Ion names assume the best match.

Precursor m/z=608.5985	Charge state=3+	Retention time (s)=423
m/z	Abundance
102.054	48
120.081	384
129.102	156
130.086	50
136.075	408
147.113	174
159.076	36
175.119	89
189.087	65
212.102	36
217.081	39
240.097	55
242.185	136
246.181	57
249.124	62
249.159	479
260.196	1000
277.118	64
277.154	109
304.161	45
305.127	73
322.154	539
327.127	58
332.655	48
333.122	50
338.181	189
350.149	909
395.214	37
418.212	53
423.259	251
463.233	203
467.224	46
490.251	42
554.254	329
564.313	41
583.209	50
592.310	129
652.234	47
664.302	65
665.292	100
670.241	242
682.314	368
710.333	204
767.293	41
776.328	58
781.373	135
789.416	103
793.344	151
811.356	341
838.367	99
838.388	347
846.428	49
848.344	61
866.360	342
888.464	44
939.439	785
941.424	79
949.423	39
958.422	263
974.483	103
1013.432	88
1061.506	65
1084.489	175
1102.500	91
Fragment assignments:
* 175.119 = y_1
* 338.181 = y_2
* 467.224 = y_3
* 554.254 = y_4
* 682.314 = y_5
* 811.356 = y_6
* 958.422 = y_7
* 217.081 = b_2
* 583.209 = b_5
* 670.241 = b_6
* 767.293 = b_7
* 866.360 = b_8
* 1013.432 = b_9
* 664.302 = y_5-H2O
* 665.292 = y_5-NH3
* 332.655 = y_5-H2O²⁺
* 793.344 = y_6-H2O
* 652.234 = b_6-H2O
* 848.344 = b_8-H2O
* 189.087 = a_2
* 838.367 = a_8
* 102.054 = imm(E)
* 120.081 = imm(F)
* 136.075 = imm(Y)
Rank 1: DTNDHSPVFEQSEYR [0.99]
Mods: none
Precursor error: -1.2 ppm
Share of listed intensity explained: 35%
Bonds covered: 11 of 14
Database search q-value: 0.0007
Order taken from the database: D1-T2, N3-H5

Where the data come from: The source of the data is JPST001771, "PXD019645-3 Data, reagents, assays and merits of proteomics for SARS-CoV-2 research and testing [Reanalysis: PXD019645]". The protease here was trypsin. The spectra were recorded on Orbitrap Fusion Lumos.